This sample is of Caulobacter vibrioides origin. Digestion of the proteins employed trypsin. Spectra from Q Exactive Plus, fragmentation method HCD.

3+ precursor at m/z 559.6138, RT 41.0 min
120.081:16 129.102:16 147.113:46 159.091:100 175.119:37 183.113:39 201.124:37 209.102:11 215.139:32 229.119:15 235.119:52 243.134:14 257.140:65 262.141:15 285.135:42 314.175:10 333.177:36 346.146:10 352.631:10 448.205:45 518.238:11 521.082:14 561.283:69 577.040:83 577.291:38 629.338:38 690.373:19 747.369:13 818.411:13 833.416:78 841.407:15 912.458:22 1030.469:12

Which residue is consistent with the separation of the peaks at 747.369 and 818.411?
The gap comes to 71.042. The residue that fits is alanine (A), residue mass 71.037.

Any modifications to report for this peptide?
Nope.

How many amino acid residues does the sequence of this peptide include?
15 residues.

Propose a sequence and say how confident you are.
EVLPHAPDAWIDADK - 99%

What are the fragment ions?
129.102 (y1-H2O); 147.113 (y1); 159.091 (immonium W); 201.124 (a2); 209.102 (internal-HA); 229.119 (b2); 235.119 (internal-PH); 262.141 (y2); 333.177 (y3); 448.205 (y4); 518.238 (internal-PHAPD); 561.283 (y5); 629.338 (b6-H2O); 747.369 (y6); 818.411 (y7); 912.458 (b9-H2O)

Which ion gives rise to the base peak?
The peak at m/z 159.091 is the ion immonium W, which here means the immonium ion of tryptophan.

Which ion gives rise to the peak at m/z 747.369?
At m/z 747.369 the ion is y6, which denotes the last 6 residues (WIDADK), charge 1+.

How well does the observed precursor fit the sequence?
The m/z calculates to 559.6141, so the error is -0.6 ppm.

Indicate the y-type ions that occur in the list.
y1, y2, y3, y4, y5, y6 and y7.